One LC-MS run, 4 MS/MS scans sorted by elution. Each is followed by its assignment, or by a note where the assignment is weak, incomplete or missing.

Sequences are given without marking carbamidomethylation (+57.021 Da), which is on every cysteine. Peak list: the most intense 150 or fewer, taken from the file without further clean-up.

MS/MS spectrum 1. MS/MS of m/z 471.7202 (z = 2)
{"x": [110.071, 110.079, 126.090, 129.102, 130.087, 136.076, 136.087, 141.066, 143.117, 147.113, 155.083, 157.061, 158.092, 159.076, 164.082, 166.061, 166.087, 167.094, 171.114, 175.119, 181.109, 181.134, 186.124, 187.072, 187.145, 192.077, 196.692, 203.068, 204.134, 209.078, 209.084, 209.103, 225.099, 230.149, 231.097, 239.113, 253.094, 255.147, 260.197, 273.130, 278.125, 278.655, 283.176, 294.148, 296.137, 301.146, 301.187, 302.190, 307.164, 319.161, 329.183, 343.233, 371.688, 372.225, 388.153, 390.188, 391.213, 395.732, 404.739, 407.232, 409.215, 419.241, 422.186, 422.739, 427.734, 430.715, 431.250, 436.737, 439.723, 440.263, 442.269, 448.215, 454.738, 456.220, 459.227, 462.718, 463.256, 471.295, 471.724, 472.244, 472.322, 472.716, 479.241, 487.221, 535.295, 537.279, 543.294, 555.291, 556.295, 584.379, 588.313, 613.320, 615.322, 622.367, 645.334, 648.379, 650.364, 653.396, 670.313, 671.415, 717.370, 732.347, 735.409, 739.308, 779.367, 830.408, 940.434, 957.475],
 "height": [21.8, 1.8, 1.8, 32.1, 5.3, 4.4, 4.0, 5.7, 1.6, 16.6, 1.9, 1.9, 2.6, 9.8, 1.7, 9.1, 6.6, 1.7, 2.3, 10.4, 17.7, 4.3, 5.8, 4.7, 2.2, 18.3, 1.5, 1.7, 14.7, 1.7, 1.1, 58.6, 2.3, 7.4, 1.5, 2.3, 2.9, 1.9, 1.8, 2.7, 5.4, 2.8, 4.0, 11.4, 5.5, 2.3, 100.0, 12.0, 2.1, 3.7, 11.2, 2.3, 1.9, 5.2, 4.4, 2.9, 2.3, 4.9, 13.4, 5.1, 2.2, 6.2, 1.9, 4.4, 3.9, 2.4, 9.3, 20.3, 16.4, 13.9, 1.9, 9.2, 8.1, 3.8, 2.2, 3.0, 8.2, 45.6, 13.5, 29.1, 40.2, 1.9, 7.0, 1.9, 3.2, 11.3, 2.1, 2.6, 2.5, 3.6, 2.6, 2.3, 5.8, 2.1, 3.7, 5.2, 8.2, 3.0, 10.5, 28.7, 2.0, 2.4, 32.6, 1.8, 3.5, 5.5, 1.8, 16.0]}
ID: [Delta:H(2)C(2)]-VM[Oxidation]DVHDGK, 0.40
Peak identities:
m/z 147.113: y1
m/z 204.134: y2
m/z 319.161: y3
m/z 456.220: y4
m/z 555.291: y5
m/z 670.313: y6
m/z 126.090: b1
m/z 273.130: b2
m/z 388.153: b3
m/z 487.221: b4
m/z 739.308: b6
m/z 129.102: y1-H2O
m/z 130.087: y1-NH3
m/z 186.124: y2-H2O
m/z 301.146: y3-H2O
m/z 537.279: y5-H2O
m/z 459.227: a4
m/z 439.723: precursor-CH4SO²⁺
m/z 462.718: precursor-H2O²⁺
m/z 471.724: precursor²⁺
m/z 110.071: imm(H)

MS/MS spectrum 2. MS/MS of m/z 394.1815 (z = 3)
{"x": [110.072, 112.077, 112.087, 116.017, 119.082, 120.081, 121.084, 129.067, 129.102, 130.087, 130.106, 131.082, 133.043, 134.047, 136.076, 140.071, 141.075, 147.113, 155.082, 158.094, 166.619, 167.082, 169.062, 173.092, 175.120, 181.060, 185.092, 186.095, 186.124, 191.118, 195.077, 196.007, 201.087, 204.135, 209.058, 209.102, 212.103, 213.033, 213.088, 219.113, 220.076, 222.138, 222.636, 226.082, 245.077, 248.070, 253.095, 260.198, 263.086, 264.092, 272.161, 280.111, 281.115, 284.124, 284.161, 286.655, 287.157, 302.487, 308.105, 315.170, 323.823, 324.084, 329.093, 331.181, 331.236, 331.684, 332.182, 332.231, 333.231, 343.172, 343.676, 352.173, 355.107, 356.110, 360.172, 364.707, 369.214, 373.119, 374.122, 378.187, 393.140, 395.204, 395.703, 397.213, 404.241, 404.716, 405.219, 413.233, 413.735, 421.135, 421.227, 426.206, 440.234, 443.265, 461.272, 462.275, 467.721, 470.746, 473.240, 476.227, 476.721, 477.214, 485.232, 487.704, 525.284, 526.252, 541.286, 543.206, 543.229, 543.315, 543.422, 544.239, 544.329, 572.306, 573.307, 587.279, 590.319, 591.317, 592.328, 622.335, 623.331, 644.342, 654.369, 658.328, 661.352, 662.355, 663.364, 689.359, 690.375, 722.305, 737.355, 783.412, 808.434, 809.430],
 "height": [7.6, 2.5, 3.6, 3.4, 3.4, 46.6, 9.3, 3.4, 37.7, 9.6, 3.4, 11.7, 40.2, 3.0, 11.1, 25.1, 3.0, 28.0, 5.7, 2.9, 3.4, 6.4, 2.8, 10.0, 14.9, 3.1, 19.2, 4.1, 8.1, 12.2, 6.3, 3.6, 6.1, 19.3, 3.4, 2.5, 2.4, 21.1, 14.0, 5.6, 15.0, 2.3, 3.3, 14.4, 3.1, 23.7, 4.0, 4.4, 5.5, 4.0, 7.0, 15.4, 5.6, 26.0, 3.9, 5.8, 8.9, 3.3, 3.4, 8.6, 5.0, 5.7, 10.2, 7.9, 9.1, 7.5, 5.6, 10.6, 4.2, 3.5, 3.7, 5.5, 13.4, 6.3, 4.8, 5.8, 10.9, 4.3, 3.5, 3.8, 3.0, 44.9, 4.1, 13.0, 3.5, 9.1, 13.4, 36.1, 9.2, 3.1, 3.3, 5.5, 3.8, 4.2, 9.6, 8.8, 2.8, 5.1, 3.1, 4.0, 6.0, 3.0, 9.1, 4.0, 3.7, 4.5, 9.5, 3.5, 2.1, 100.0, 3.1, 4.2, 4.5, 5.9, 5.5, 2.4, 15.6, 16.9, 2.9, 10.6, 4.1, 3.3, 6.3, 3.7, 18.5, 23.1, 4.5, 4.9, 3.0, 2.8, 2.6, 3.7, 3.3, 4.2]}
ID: ET[Dehydrated]CFAEEGKK, 0.80; or E[Dehydrated]TCFAEEGKK, 0.10
The doubt is over which residue is modified.
Taxon: Homo sapiens
Peak identities (first sequence):
m/z 147.113: y1
m/z 332.231: y3
m/z 166.619: y3²⁺
m/z 461.272: y4
m/z 590.319: y5
m/z 661.352: y6
m/z 331.181: y6²⁺
m/z 808.434: y7
m/z 404.716: y7²⁺
m/z 526.252: y9²⁺
m/z 213.088: b2
m/z 373.119: b3
m/z 129.102: y1-H2O
m/z 130.087: y1-NH3
m/z 443.265: y4-H2O
m/z 222.138: y4-H2O²⁺
m/z 572.306: y5-H2O
m/z 286.655: y5-H2O²⁺
m/z 195.077: b2-H2O
m/z 355.107: b3-H2O
m/z 185.092: a2
m/z 315.170: internal EGK
m/z 120.081: imm(F)
m/z 133.043: imm(C(cam))
m/z 121.084: imm(F) M+1
m/z 130.106: y1-H2O M+1
m/z 134.047: imm(C(cam)) M+1
m/z 186.095: a2 M+1
m/z 333.231: y3 M+1
m/z 356.110: b3-H2O M+1

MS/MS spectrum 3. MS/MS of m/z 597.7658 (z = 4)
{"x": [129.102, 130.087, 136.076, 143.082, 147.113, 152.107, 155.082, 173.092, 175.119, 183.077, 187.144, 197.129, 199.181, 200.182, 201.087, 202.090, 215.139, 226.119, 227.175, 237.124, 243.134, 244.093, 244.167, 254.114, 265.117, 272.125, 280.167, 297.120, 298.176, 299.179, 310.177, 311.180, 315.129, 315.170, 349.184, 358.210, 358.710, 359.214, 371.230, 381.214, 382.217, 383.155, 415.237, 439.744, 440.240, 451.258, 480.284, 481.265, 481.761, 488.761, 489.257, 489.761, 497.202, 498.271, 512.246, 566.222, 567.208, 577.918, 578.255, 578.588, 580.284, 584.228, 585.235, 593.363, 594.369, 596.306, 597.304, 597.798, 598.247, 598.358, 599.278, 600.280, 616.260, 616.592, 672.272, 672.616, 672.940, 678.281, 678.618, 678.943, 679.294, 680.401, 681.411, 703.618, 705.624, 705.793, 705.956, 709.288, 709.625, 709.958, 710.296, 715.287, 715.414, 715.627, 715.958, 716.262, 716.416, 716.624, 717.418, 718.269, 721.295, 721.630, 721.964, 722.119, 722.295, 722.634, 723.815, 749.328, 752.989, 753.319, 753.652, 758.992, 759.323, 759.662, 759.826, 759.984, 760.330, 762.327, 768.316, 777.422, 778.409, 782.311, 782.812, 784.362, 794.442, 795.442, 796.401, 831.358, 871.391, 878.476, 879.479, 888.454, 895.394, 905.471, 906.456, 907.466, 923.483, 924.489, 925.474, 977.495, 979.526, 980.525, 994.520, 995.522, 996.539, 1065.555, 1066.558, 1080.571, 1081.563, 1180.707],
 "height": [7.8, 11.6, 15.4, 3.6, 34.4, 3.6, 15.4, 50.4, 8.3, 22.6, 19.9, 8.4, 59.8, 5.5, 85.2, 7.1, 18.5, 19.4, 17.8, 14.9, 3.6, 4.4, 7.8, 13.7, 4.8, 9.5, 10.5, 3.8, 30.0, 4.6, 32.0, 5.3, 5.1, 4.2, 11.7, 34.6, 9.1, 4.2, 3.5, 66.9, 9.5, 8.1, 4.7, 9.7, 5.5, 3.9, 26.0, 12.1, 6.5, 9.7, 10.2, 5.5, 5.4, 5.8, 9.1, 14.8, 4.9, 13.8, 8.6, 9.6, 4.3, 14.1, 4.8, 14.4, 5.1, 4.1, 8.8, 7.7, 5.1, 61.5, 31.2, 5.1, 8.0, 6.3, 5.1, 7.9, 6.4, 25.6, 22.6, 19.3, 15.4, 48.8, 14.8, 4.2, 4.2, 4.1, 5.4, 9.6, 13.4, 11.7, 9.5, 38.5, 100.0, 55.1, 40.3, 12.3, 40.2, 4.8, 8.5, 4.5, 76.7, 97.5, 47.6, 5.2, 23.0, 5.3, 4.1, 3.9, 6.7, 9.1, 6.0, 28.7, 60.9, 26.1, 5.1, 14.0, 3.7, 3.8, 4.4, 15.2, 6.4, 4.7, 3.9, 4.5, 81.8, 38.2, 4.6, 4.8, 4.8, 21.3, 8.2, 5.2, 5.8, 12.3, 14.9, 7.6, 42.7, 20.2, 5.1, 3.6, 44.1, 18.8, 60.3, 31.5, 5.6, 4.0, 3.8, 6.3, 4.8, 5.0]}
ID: unassigned

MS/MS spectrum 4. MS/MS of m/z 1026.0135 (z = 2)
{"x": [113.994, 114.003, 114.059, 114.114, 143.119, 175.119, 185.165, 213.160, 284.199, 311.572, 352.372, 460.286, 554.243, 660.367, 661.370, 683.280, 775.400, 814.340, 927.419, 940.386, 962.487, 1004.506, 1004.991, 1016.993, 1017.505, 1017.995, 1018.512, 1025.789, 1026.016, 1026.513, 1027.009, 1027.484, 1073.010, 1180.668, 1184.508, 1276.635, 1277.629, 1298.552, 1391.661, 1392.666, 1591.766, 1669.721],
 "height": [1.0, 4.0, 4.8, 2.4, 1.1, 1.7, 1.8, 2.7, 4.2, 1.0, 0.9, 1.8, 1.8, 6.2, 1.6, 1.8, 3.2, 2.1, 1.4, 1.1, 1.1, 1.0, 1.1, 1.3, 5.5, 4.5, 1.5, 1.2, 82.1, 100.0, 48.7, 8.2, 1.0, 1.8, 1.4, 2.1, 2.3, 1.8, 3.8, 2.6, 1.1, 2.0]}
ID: none found

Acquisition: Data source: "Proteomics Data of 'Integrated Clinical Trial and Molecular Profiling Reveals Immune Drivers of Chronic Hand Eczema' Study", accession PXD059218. In terms of species, the sample is from Homo sapiens. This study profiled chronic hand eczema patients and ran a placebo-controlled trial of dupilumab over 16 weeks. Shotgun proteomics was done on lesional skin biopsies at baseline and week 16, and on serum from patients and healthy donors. Experimental condition: material: skin. Enzyme used for proteolysis: trypsin. Instrument: Orbitrap Exploris 480, HCD.